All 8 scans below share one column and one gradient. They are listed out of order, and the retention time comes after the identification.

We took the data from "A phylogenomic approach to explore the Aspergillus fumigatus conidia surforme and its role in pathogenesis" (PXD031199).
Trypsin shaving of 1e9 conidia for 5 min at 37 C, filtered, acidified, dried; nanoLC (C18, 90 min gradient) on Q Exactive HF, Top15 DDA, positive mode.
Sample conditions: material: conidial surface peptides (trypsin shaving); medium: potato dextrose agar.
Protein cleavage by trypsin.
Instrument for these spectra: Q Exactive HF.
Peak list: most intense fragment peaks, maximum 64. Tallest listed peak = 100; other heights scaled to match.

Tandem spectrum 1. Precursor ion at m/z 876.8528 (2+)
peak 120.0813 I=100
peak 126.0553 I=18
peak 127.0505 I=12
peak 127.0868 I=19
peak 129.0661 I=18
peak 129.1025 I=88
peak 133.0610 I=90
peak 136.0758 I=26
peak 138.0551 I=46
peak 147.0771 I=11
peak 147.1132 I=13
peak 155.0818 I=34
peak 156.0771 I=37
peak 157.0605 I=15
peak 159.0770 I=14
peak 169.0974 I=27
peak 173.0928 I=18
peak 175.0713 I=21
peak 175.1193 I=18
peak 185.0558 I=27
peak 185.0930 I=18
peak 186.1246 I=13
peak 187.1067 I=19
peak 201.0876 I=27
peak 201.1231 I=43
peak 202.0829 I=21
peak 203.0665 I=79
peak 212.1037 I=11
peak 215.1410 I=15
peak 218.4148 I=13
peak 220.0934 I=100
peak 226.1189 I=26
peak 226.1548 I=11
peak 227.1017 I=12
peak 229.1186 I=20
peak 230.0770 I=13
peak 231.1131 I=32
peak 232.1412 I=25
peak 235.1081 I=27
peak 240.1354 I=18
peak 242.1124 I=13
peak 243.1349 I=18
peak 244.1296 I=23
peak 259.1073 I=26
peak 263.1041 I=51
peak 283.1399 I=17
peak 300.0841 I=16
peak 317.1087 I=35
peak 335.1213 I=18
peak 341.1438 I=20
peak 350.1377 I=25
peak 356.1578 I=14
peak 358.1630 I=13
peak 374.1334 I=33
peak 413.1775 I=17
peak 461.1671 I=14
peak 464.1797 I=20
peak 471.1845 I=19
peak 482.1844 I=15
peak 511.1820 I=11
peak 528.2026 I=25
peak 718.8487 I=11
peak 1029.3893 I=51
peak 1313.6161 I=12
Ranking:
1. GPSGNDGGNSADIEFDSN (99%)
Fragment ions:
peak 120.0813 I=100 "imm F"
peak 126.0553 I=18 "?"
peak 127.0505 I=12 "?"
peak 127.0868 I=19 "a2"
peak 129.0661 I=18 "?"
peak 129.1025 I=88 "?"
peak 133.0610 I=90 "y1"
peak 136.0758 I=26 "?"
peak 138.0551 I=46 "?"
peak 147.0771 I=11 "?"
peak 147.1132 I=13 "?"
peak 155.0818 I=34 "b2"
peak 156.0771 I=37 "?"
peak 157.0605 I=15 "?"
peak 159.0770 I=14 "?"
peak 169.0974 I=27 "?"
peak 173.0928 I=18 "?"
peak 175.0713 I=21 "?"
peak 175.1193 I=18 "?"
peak 185.0558 I=27 "?"
peak 185.0930 I=18 "?"
peak 186.1246 I=13 "?"
peak 187.1067 I=19 "?"
peak 201.0876 I=27 "?"
peak 201.1231 I=43 "?"
peak 202.0829 I=21 "y2-H2O"
peak 203.0665 I=79 "y2-NH3"
peak 212.1037 I=11 "?"
peak 215.1410 I=15 "?"
peak 218.4148 I=13 "?"
peak 220.0934 I=100 "y2"
peak 226.1189 I=26 "?"
peak 226.1548 I=11 "?"
peak 227.1017 I=12 "?"
peak 229.1186 I=20 "?"
peak 230.0770 I=13 "internal DGG"
peak 231.1131 I=32 "?"
peak 232.1412 I=25 "?"
peak 235.1081 I=27 "?"
peak 240.1354 I=18 "?"
peak 242.1124 I=13 "b3"
peak 243.1349 I=18 "?"
peak 244.1296 I=23 "?"
peak 259.1073 I=26 "?"
peak 263.1041 I=51 "?"
peak 283.1399 I=17 "?"
peak 300.0841 I=16 "?"
peak 317.1087 I=35 "y3-H2O"
peak 335.1213 I=18 "y3"
peak 341.1438 I=20 "?"
peak 350.1377 I=25 "internal FDS"
peak 356.1578 I=14 "internal PSGN"
peak 358.1630 I=13 "internal DIE"
peak 374.1334 I=33 "internal SGND"
peak 413.1775 I=17 "b5"
peak 461.1671 I=14 "?"
peak 464.1797 I=20 "y4-H2O"
peak 471.1845 I=19 "internal PSGND"
peak 482.1844 I=15 "y4"
peak 511.1820 I=11 "b6-NH3"
peak 528.2026 I=25 "b6"
peak 718.8487 I=11 "?"
peak 1029.3893 I=51 "b12"
peak 1313.6161 I=12 "?"
Recorded at 38.4 min

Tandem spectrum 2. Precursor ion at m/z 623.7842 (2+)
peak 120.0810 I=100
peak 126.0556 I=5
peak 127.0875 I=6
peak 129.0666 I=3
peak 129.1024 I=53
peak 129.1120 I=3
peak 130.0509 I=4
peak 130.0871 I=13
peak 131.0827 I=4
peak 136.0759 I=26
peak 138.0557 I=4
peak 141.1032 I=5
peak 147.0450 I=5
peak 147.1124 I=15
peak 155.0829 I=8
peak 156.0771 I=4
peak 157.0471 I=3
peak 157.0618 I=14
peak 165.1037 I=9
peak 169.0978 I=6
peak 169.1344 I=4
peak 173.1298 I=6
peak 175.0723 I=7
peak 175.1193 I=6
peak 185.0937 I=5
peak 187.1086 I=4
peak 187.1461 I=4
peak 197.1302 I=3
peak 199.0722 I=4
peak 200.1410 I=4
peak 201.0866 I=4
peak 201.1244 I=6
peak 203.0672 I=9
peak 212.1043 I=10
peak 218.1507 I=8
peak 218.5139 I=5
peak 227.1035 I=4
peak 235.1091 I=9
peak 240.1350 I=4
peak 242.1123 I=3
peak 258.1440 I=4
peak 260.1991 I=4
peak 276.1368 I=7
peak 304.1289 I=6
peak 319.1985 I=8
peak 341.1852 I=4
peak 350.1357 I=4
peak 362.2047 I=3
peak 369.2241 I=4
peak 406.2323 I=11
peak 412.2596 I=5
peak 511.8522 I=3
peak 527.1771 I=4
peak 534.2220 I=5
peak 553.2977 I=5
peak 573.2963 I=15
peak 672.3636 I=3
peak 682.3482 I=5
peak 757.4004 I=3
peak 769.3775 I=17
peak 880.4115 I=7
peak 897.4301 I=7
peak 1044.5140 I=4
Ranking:
1. SDFQSEFSTAK (99%)
Fragment ions:
peak 120.0810 I=100 "imm F"
peak 126.0556 I=5 "?"
peak 127.0875 I=6 "?"
peak 129.0666 I=3 "?"
peak 129.1024 I=53 "y1-H2O"
peak 129.1120 I=3 "?"
peak 130.0509 I=4 "?"
peak 130.0871 I=13 "y1-NH3"
peak 131.0827 I=4 "?"
peak 136.0759 I=26 "?"
peak 138.0557 I=4 "?"
peak 141.1032 I=5 "?"
peak 147.0450 I=5 "?"
peak 147.1124 I=15 "y1"
peak 155.0829 I=8 "?"
peak 156.0771 I=4 "?"
peak 157.0471 I=3 "?"
peak 157.0618 I=14 "?"
peak 165.1037 I=9 "?"
peak 169.0978 I=6 "?"
peak 169.1344 I=4 "?"
peak 173.1298 I=6 "?"
peak 175.0723 I=7 "a2"
peak 175.1193 I=6 "?"
peak 185.0937 I=5 "?"
peak 187.1086 I=4 "?"
peak 187.1461 I=4 "?"
peak 197.1302 I=3 "?"
peak 199.0722 I=4 "?"
peak 200.1410 I=4 "y2-H2O"
peak 201.0866 I=4 "?"
peak 201.1244 I=6 "y2-NH3"
peak 203.0672 I=9 "b2"
peak 212.1043 I=10 "?"
peak 218.1507 I=8 "y2"
peak 218.5139 I=5 "?"
peak 227.1035 I=4 "?"
peak 235.1091 I=9 "internal FS"
peak 240.1350 I=4 "?"
peak 242.1123 I=3 "?"
peak 258.1440 I=4 "?"
peak 260.1991 I=4 "?"
peak 276.1368 I=7 "internal FQ"
peak 304.1289 I=6 "?"
peak 319.1985 I=8 "y3"
peak 341.1852 I=4 "?"
peak 350.1357 I=4 "b3"
peak 362.2047 I=3 "?"
peak 369.2241 I=4 "?"
peak 406.2323 I=11 "y4"
peak 412.2596 I=5 "?"
peak 511.8522 I=3 "?"
peak 527.1771 I=4 "?"
peak 534.2220 I=5 "?"
peak 553.2977 I=5 "y5"
peak 573.2963 I=15 "?"
peak 672.3636 I=3 "?"
peak 682.3482 I=5 "y6"
peak 757.4004 I=3 "?"
peak 769.3775 I=17 "y7"
peak 880.4115 I=7 "y8-NH3"
peak 897.4301 I=7 "y8"
peak 1044.5140 I=4 "y9"
Recorded at 39.3 min

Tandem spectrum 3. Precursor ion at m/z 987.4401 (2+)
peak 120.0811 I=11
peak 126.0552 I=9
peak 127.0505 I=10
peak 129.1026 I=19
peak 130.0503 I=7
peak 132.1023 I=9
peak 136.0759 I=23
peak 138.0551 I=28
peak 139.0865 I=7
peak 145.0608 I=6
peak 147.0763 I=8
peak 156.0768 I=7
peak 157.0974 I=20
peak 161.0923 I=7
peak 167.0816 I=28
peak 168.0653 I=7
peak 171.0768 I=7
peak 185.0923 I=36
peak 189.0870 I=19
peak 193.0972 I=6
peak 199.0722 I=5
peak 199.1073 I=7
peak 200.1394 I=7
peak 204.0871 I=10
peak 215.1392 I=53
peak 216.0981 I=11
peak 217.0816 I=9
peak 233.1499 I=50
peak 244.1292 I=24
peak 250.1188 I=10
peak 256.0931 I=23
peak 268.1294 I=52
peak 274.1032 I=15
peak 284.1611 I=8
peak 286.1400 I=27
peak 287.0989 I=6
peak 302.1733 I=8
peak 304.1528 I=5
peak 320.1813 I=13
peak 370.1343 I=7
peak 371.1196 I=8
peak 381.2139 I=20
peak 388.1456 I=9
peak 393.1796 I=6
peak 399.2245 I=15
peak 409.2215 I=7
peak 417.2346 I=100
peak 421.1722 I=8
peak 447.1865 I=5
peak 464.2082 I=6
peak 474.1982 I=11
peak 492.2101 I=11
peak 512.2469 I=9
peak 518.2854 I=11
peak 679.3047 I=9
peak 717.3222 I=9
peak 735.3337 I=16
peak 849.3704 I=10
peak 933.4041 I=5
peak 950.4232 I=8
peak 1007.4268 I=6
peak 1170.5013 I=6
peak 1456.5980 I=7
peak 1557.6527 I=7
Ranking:
1. GSEFAKDNTGYGNDTPSTL (99%)
Fragment ions:
peak 120.0811 I=11 "imm F"
peak 126.0552 I=9 "?"
peak 127.0505 I=10 "b2-H2O"
peak 129.1026 I=19 "?"
peak 130.0503 I=7 "?"
peak 132.1023 I=9 "y1"
peak 136.0759 I=23 "imm Y"
peak 138.0551 I=28 "?"
peak 139.0865 I=7 "?"
peak 145.0608 I=6 "b2"
peak 147.0763 I=8 "?"
peak 156.0768 I=7 "?"
peak 157.0974 I=20 "internal PS-CO"
peak 161.0923 I=7 "internal ST-CO"
peak 167.0816 I=28 "internal PS-H2O"
peak 168.0653 I=7 "?"
peak 171.0768 I=7 "internal ST-H2O"
peak 185.0923 I=36 "internal PS"
peak 189.0870 I=19 "internal ST"
peak 193.0972 I=6 "?"
peak 199.0722 I=5 "internal SE-H2O"
peak 199.1073 I=7 "internal TP"
peak 200.1394 I=7 "internal AK"
peak 204.0871 I=10 "?"
peak 215.1392 I=53 "y2-H2O"
peak 216.0981 I=11 "internal NT"
peak 217.0816 I=9 "internal SE"
peak 233.1499 I=50 "y2"
peak 244.1292 I=24 "internal KD"
peak 250.1188 I=10 "?"
peak 256.0931 I=23 "b3-H2O"
peak 268.1294 I=52 "internal TPS-H2O"
peak 274.1032 I=15 "b3"
peak 284.1611 I=8 "?"
peak 286.1400 I=27 "internal TPS"
peak 287.0989 I=6 "internal GND"
peak 302.1733 I=8 "y3-H2O"
peak 304.1528 I=5 "?"
peak 320.1813 I=13 "y3"
peak 370.1343 I=7 "?"
peak 371.1196 I=8 "?"
peak 381.2139 I=20 "?"
peak 388.1456 I=9 "internal DNTG"
peak 393.1796 I=6 "a4"
peak 399.2245 I=15 "y4-H2O"
peak 409.2215 I=7 "?"
peak 417.2346 I=100 "y4"
peak 421.1722 I=8 "b4"
peak 447.1865 I=5 "?"
peak 464.2082 I=6 "?"
peak 474.1982 I=11 "b5-H2O"
peak 492.2101 I=11 "b5"
peak 512.2469 I=9 "?"
peak 518.2854 I=11 "y5"
peak 679.3047 I=9 "?"
peak 717.3222 I=9 "b7-H2O"
peak 735.3337 I=16 "b7"
peak 849.3704 I=10 "b8"
peak 933.4041 I=5 "b9-NH3"
peak 950.4232 I=8 "b9"
peak 1007.4268 I=6 "?"
peak 1170.5013 I=6 "b11"
peak 1456.5980 I=7 "b14"
peak 1557.6527 I=7 "b15"
Recorded at 41.1 min

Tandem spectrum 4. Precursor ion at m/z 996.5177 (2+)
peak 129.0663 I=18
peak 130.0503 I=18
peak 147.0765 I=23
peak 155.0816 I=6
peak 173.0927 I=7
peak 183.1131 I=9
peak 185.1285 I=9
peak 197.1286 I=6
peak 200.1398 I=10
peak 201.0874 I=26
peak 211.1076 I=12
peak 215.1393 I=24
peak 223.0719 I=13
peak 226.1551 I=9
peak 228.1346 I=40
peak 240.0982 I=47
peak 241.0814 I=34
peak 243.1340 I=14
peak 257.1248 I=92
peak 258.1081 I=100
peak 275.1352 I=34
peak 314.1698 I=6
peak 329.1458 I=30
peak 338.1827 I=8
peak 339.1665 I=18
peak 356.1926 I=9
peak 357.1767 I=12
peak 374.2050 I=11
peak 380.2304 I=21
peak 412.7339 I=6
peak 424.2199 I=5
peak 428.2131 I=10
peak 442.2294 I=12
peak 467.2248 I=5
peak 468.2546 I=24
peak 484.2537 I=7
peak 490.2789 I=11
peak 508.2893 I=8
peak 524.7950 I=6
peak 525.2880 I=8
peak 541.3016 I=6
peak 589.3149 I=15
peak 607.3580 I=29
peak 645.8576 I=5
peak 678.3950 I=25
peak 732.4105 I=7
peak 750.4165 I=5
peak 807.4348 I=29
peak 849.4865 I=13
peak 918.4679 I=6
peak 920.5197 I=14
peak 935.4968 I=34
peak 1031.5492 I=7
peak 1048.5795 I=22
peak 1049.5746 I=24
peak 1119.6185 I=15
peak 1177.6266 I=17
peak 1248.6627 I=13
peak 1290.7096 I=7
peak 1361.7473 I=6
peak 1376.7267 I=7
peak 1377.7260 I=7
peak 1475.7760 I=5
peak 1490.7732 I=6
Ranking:
1. ELPGPKQVAEQLAEQVQQ (90%)
Fragment ions:
peak 129.0663 I=18 "y1-H2O"
peak 130.0503 I=18 "y1-NH3"
peak 147.0765 I=23 "y1"
peak 155.0816 I=6 "?"
peak 173.0927 I=7 "?"
peak 183.1131 I=9 "?"
peak 185.1285 I=9 "?"
peak 197.1286 I=6 "?"
peak 200.1398 I=10 "?"
peak 201.0874 I=26 "?"
peak 211.1076 I=12 "?"
peak 215.1393 I=24 "a2"
peak 223.0719 I=13 "?"
peak 226.1551 I=9 "?"
peak 228.1346 I=40 "?"
peak 240.0982 I=47 "?"
peak 241.0814 I=34 "?"
peak 243.1340 I=14 "b2"
peak 257.1248 I=92 "y2-H2O"
peak 258.1081 I=100 "y2-NH3"
peak 275.1352 I=34 "y2"
peak 314.1698 I=6 "internal LAE"
peak 329.1458 I=30 "internal AEQ"
peak 338.1827 I=8 "?"
peak 339.1665 I=18 "?"
peak 356.1926 I=9 "y3-H2O"
peak 357.1767 I=12 "y3-NH3"
peak 374.2050 I=11 "y3"
peak 380.2304 I=21 "internal PGPK"
peak 412.7339 I=6 "?"
peak 424.2199 I=5 "?"
peak 428.2131 I=10 "internal QVAE"
peak 442.2294 I=12 "internal AEQL"
peak 467.2248 I=5 "?"
peak 468.2546 I=24 "?"
peak 484.2537 I=7 "y4-H2O"
peak 490.2789 I=11 "?"
peak 508.2893 I=8 "internal PGPKQ"
peak 524.7950 I=6 "?"
peak 525.2880 I=8 "b10²⁺"
peak 541.3016 I=6 "?"
peak 589.3149 I=15 "b11²⁺"
peak 607.3580 I=29 "internal PGPKQV"
peak 645.8576 I=5 "b12²⁺"
peak 678.3950 I=25 "?"
peak 732.4105 I=7 "b7-H2O"
peak 750.4165 I=5 "b7"
peak 807.4348 I=29 "?"
peak 849.4865 I=13 "b8"
peak 918.4679 I=6 "?"
peak 920.5197 I=14 "b9"
peak 935.4968 I=34 "?"
peak 1031.5492 I=7 "b10-H2O"
peak 1048.5795 I=22 "?"
peak 1049.5746 I=24 "b10"
peak 1119.6185 I=15 "?"
peak 1177.6266 I=17 "b11"
peak 1248.6627 I=13 "?"
peak 1290.7096 I=7 "b12"
peak 1361.7473 I=6 "b13"
peak 1376.7267 I=7 "?"
peak 1377.7260 I=7 "?"
peak 1475.7760 I=5 "?"
peak 1490.7732 I=6 "b14"
Recorded at 55.0 min

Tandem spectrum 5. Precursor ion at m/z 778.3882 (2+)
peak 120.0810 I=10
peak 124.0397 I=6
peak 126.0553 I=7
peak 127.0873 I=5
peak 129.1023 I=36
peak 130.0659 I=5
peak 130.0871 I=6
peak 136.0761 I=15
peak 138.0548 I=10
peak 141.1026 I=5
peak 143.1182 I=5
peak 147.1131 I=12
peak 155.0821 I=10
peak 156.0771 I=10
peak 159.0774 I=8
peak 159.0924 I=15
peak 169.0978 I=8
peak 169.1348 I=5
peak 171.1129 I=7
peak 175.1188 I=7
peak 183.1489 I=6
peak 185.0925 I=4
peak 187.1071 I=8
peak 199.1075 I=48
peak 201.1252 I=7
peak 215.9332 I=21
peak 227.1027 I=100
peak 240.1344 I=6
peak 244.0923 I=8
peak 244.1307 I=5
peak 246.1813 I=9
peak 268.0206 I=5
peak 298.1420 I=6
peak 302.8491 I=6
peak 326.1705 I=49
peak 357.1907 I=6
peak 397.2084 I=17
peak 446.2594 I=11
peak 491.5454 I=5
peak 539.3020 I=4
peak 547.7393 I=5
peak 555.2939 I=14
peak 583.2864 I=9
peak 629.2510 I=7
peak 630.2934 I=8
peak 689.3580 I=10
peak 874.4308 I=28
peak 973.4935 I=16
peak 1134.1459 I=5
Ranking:
1. PEVAWVGQNEAEVK (99%)
Fragment ions:
peak 120.0810 I=10 "?"
peak 124.0397 I=6 "?"
peak 126.0553 I=7 "?"
peak 127.0873 I=5 "?"
peak 129.1023 I=36 "y1-H2O"
peak 130.0659 I=5 "?"
peak 130.0871 I=6 "y1-NH3"
peak 136.0761 I=15 "?"
peak 138.0548 I=10 "?"
peak 141.1026 I=5 "?"
peak 143.1182 I=5 "internal VA-CO"
peak 147.1131 I=12 "y1"
peak 155.0821 I=10 "?"
peak 156.0771 I=10 "?"
peak 159.0774 I=8 "?"
peak 159.0924 I=15 "imm W"
peak 169.0978 I=8 "?"
peak 169.1348 I=5 "?"
peak 171.1129 I=7 "internal VA"
peak 175.1188 I=7 "?"
peak 183.1489 I=6 "?"
peak 185.0925 I=4 "?"
peak 187.1071 I=8 "?"
peak 199.1075 I=48 "a2"
peak 201.1252 I=7 "?"
peak 215.9332 I=21 "?"
peak 227.1027 I=100 "b2"
peak 240.1344 I=6 "?"
peak 244.0923 I=8 "internal NE"
peak 244.1307 I=5 "?"
peak 246.1813 I=9 "y2"
peak 268.0206 I=5 "?"
peak 298.1420 I=6 "?"
peak 302.8491 I=6 "?"
peak 326.1705 I=49 "b3"
peak 357.1907 I=6 "internal VAW"
peak 397.2084 I=17 "b4"
peak 446.2594 I=11 "y4"
peak 491.5454 I=5 "?"
peak 539.3020 I=4 "?"
peak 547.7393 I=5 "?"
peak 555.2939 I=14 "a5"
peak 583.2864 I=9 "b5"
peak 629.2510 I=7 "?"
peak 630.2934 I=8 "?"
peak 689.3580 I=10 "?"
peak 874.4308 I=28 "y8"
peak 973.4935 I=16 "y9"
peak 1134.1459 I=5 "?"
Recorded at 44.6 min

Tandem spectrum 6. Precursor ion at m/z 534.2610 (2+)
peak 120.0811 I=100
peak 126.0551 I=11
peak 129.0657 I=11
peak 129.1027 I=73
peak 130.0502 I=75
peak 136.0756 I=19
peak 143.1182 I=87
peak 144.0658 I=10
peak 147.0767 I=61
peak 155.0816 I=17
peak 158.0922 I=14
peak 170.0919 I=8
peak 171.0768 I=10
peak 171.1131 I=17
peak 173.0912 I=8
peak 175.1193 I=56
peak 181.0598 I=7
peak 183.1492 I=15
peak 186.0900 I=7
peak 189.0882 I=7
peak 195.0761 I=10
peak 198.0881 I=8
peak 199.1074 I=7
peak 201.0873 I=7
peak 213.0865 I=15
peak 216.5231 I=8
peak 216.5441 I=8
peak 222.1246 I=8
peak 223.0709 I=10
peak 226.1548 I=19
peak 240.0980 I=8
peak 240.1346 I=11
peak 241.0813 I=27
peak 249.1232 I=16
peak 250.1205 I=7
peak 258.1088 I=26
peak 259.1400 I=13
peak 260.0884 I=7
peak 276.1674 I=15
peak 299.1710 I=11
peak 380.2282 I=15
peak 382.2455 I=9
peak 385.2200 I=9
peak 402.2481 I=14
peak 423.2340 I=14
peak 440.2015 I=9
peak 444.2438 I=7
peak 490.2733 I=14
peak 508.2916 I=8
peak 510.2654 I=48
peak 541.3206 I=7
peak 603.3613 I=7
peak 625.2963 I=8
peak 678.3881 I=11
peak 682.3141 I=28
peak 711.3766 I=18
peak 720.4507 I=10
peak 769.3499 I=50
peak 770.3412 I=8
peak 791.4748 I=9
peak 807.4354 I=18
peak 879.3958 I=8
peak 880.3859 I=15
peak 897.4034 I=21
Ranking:
1. GIQSGDSFTR (99%)
Fragment ions:
peak 120.0811 I=100 "imm F"
peak 126.0551 I=11 "?"
peak 129.0657 I=11 "?"
peak 129.1027 I=73 "?"
peak 130.0502 I=75 "?"
peak 136.0756 I=19 "?"
peak 143.1182 I=87 "a2"
peak 144.0658 I=10 "?"
peak 147.0767 I=61 "?"
peak 155.0816 I=17 "?"
peak 158.0922 I=14 "y1-NH3"
peak 170.0919 I=8 "?"
peak 171.0768 I=10 "?"
peak 171.1131 I=17 "b2"
peak 173.0912 I=8 "?"
peak 175.1193 I=56 "y1"
peak 181.0598 I=7 "?"
peak 183.1492 I=15 "?"
peak 186.0900 I=7 "?"
peak 189.0882 I=7 "?"
peak 195.0761 I=10 "?"
peak 198.0881 I=8 "?"
peak 199.1074 I=7 "?"
peak 201.0873 I=7 "?"
peak 213.0865 I=15 "?"
peak 216.5231 I=8 "?"
peak 216.5441 I=8 "?"
peak 222.1246 I=8 "?"
peak 223.0709 I=10 "?"
peak 226.1548 I=19 "?"
peak 240.0980 I=8 "?"
peak 240.1346 I=11 "?"
peak 241.0813 I=27 "?"
peak 249.1232 I=16 "internal FT"
peak 250.1205 I=7 "?"
peak 258.1088 I=26 "?"
peak 259.1400 I=13 "y2-NH3"
peak 260.0884 I=7 "internal SGD"
peak 276.1674 I=15 "y2"
peak 299.1710 I=11 "b3"
peak 380.2282 I=15 "?"
peak 382.2455 I=9 "?"
peak 385.2200 I=9 "?"
peak 402.2481 I=14 "?"
peak 423.2340 I=14 "y3"
peak 440.2015 I=9 "y8-H2O²⁺"
peak 444.2438 I=7 "?"
peak 490.2733 I=14 "?"
peak 508.2916 I=8 "?"
peak 510.2654 I=48 "y4"
peak 541.3206 I=7 "?"
peak 603.3613 I=7 "?"
peak 625.2963 I=8 "y5"
peak 678.3881 I=11 "?"
peak 682.3141 I=28 "y6"
peak 711.3766 I=18 "?"
peak 720.4507 I=10 "?"
peak 769.3499 I=50 "y7"
peak 770.3412 I=8 "?"
peak 791.4748 I=9 "?"
peak 807.4354 I=18 "?"
peak 879.3958 I=8 "y8-H2O"
peak 880.3859 I=15 "y8-NH3"
peak 897.4034 I=21 "y8"
Recorded at 27.2 min

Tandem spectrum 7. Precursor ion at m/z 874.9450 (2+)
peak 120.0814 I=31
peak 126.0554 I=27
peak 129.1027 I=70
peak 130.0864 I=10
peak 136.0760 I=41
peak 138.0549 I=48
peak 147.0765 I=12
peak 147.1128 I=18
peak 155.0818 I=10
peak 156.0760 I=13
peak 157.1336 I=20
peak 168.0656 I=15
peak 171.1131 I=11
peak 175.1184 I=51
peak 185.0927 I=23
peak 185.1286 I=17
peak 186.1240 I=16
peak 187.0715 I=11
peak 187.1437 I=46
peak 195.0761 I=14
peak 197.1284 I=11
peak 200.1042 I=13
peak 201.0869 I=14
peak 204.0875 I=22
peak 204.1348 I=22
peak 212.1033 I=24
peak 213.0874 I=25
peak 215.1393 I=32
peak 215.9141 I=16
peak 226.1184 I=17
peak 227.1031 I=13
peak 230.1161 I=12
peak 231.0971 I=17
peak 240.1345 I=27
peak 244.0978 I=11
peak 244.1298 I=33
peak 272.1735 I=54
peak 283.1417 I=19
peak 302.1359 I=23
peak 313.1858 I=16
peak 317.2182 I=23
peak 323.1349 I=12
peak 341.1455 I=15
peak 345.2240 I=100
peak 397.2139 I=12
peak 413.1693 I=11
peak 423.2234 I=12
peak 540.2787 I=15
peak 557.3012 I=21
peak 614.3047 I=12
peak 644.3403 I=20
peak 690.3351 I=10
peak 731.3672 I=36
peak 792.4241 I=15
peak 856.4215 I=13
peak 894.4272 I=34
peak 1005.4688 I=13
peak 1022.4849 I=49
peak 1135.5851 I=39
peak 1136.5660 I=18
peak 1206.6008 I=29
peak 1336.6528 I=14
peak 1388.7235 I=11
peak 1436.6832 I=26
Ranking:
1. LAQTEAIQYSSPDGIR (99%)
Fragment ions:
peak 120.0814 I=31 "?"
peak 126.0554 I=27 "?"
peak 129.1027 I=70 "?"
peak 130.0864 I=10 "?"
peak 136.0760 I=41 "imm Y"
peak 138.0549 I=48 "?"
peak 147.0765 I=12 "?"
peak 147.1128 I=18 "?"
peak 155.0818 I=10 "?"
peak 156.0760 I=13 "?"
peak 157.1336 I=20 "a2"
peak 168.0656 I=15 "?"
peak 171.1131 I=11 "?"
peak 175.1184 I=51 "y1"
peak 185.0927 I=23 "?"
peak 185.1286 I=17 "b2"
peak 186.1240 I=16 "?"
peak 187.0715 I=11 "?"
peak 187.1437 I=46 "?"
peak 195.0761 I=14 "?"
peak 197.1284 I=11 "?"
peak 200.1042 I=13 "?"
peak 201.0869 I=14 "?"
peak 204.0875 I=22 "?"
peak 204.1348 I=22 "?"
peak 212.1033 I=24 "?"
peak 213.0874 I=25 "?"
peak 215.1393 I=32 "?"
peak 215.9141 I=16 "?"
peak 226.1184 I=17 "?"
peak 227.1031 I=13 "?"
peak 230.1161 I=12 "?"
peak 231.0971 I=17 "?"
peak 240.1345 I=27 "?"
peak 244.0978 I=11 "?"
peak 244.1298 I=33 "?"
peak 272.1735 I=54 "?"
peak 283.1417 I=19 "?"
peak 302.1359 I=23 "internal TEA"
peak 313.1858 I=16 "b3"
peak 317.2182 I=23 "?"
peak 323.1349 I=12 "?"
peak 341.1455 I=15 "?"
peak 345.2240 I=100 "y3"
peak 397.2139 I=12 "b4-NH3"
peak 413.1693 I=11 "?"
peak 423.2234 I=12 "?"
peak 540.2787 I=15 "y5-NH3"
peak 557.3012 I=21 "y5"
peak 614.3047 I=12 "b6"
peak 644.3403 I=20 "y6"
peak 690.3351 I=10 "?"
peak 731.3672 I=36 "y7"
peak 792.4241 I=15 "?"
peak 856.4215 I=13 "?"
peak 894.4272 I=34 "y8"
peak 1005.4688 I=13 "y9-NH3"
peak 1022.4849 I=49 "y9"
peak 1135.5851 I=39 "y10"
peak 1136.5660 I=18 "?"
peak 1206.6008 I=29 "y11"
peak 1336.6528 I=14 "?"
peak 1388.7235 I=11 "?"
peak 1436.6832 I=26 "y13"
Recorded at 43.3 min

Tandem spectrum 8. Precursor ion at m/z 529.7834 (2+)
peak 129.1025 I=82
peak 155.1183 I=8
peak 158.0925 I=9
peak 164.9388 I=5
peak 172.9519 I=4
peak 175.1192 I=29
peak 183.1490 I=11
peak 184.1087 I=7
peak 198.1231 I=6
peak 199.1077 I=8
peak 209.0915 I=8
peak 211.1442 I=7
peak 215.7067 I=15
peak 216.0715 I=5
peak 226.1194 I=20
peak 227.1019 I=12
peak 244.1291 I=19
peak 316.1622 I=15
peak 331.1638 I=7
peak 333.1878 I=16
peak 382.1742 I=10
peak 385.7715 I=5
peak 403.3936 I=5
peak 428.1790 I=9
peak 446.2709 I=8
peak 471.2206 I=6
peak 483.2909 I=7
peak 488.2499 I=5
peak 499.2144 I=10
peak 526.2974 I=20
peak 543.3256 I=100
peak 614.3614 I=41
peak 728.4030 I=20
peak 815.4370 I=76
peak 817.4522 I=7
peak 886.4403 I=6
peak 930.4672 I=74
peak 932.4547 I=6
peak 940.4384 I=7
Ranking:
1. KDSNAPIGTR (99%)
Fragment ions:
peak 129.1025 I=82 "?"
peak 155.1183 I=8 "?"
peak 158.0925 I=9 "y1-NH3"
peak 164.9388 I=5 "?"
peak 172.9519 I=4 "?"
peak 175.1192 I=29 "y1"
peak 183.1490 I=11 "internal PI-CO"
peak 184.1087 I=7 "?"
peak 198.1231 I=6 "?"
peak 199.1077 I=8 "?"
peak 209.0915 I=8 "?"
peak 211.1442 I=7 "internal PI"
peak 215.7067 I=15 "?"
peak 216.0715 I=5 "?"
peak 226.1194 I=20 "b2-H2O"
peak 227.1019 I=12 "b2-NH3"
peak 244.1291 I=19 "b2"
peak 316.1622 I=15 "y3-NH3"
peak 331.1638 I=7 "b3"
peak 333.1878 I=16 "y3"
peak 382.1742 I=10 "?"
peak 385.7715 I=5 "?"
peak 403.3936 I=5 "?"
peak 428.1790 I=9 "b4-NH3"
peak 446.2709 I=8 "y4"
peak 471.2206 I=6 "?"
peak 483.2909 I=7 "?"
peak 488.2499 I=5 "?"
peak 499.2144 I=10 "b5-NH3"
peak 526.2974 I=20 "y5-NH3"
peak 543.3256 I=100 "y5"
peak 614.3614 I=41 "y6"
peak 728.4030 I=20 "y7"
peak 815.4370 I=76 "y8"
peak 817.4522 I=7 "?"
peak 886.4403 I=6 "?"
peak 930.4672 I=74 "y9"
peak 932.4547 I=6 "?"
peak 940.4384 I=7 "?"
Recorded at 21.3 min